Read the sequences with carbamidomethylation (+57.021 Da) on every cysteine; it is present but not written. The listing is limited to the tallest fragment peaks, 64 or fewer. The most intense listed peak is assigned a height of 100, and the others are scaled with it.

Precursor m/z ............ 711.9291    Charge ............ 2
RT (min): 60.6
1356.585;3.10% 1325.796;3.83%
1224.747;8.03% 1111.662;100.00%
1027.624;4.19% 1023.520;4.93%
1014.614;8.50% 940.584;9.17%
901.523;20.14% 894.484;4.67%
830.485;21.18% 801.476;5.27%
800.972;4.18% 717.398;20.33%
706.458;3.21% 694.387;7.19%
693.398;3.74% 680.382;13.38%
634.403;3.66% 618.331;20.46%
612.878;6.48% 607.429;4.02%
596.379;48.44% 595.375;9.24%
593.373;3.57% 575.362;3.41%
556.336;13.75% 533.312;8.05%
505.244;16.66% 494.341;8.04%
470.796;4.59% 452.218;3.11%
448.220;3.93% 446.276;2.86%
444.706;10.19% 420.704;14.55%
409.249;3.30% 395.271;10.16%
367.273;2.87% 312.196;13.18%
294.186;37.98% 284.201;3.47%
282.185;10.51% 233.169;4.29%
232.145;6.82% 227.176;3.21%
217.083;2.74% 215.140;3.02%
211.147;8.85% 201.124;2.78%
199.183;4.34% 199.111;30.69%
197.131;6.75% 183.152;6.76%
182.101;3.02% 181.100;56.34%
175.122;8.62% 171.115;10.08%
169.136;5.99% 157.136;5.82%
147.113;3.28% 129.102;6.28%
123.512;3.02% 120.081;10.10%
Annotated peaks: 1111.66 is y11, 181.10 is b2-H2O, 294.19 is b3-H2O, 199.11 is b2, 830.49 is y8, 618.33 is y6, 717.40 is y7, 901.52 is y9, 505.24 is y5, 556.34 is y11²⁺, 312.20 is b3, 282.19 is internal PLA, 395.27 is internal LPLA, 171.12 is a2, 211.15 is internal LP, 175.12 is y1, 1014.61 is y10, 494.34 is internal PLALV, 1224.75 is y12, 232.15 is y2, 183.15 is internal LP-CO, 197.13 is internal TL-H2O, 612.88 is y12²⁺, 607.43 is internal PLALVI, 448.22 is y4, 1325.80 is y13, 593.37 is b6, 284.20 is a3, 575.36 is b6-H2O, 409.25 is b4, 706.46 is b7, 215.14 is internal TL, 182.10 is b2-H2O iso1
Match: PTLPLALVIGSEGR, 0.99
Mods: none | Elemental formula: C64H111N17O19 | Monoisotopic mass: 1421.8242 Da | Matched intensity: 69% | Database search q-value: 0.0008 | Protein match: 23S rRNA (Guanosine(2251)-2'-O)-methyltransferase RlmB (rlmB, A0A1D2KGZ7) | Taxon: Brochothrix thermosphacta | Neutral mass: 1421.844 Da | Order taken from the database: S11-E12

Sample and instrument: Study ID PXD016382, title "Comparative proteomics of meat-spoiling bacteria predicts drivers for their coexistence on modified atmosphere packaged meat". Sample details: material: bacterial cells; medium: meat simulation medium; time: exponential growth phase. The protease here was trypsin. Instrument: Q Exactive HF-X, HCD.